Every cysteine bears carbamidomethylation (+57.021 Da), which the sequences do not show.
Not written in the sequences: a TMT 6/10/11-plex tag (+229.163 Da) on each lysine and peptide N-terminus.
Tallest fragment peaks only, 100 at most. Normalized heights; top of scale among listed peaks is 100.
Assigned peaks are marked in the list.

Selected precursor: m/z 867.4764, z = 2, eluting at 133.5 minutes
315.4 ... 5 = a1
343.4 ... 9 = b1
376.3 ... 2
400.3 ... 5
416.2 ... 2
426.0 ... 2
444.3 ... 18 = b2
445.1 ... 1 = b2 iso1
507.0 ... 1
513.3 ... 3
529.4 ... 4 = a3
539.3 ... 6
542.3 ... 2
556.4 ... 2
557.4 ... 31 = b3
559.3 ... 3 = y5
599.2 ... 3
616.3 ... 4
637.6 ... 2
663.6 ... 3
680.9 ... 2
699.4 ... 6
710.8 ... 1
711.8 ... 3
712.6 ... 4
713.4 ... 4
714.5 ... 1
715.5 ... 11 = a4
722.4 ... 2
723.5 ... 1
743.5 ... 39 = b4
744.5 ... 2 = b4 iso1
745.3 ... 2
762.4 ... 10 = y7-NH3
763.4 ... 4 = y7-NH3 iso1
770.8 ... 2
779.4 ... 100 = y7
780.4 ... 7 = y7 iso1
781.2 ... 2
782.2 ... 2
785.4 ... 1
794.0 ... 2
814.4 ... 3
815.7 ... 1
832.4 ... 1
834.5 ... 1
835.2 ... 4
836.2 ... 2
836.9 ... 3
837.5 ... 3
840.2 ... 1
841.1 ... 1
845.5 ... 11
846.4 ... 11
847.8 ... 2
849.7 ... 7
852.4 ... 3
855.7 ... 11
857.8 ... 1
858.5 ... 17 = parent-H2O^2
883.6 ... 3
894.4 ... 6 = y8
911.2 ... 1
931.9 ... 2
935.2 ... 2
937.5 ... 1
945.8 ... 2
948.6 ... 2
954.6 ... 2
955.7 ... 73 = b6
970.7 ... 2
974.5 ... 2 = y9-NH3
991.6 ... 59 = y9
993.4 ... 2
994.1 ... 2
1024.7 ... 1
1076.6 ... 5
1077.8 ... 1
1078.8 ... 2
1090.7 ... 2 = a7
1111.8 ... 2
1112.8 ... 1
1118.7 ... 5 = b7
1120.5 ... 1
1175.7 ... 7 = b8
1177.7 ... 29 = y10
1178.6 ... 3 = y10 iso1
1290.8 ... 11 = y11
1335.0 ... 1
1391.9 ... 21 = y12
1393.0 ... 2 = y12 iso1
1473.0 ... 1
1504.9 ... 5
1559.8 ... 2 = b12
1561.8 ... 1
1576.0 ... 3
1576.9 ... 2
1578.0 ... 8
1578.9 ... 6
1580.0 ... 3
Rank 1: LTLWPDYGPSLSR (prob. 99%)
Mods: only the fixed ones | Formula: C78[13C]4H125N18[15N]O22 | Precursor error: +1.8 ppm | Bond coverage: 9 of 12 | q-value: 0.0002 | Observed mass: 1732.938 Da | Residues the ladder does not order: P9-S12

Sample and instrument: organism=Paratrimastix pyriformis. The sample: material: cells; tmt channels: differential centrifugation subcellular fractions (LOPIT). The protease here was trypsin. Peptides were fragmented with CID and the spectra were recorded on Orbitrap Fusion. The fragment scans are low resolution (about ±0.5 m/z).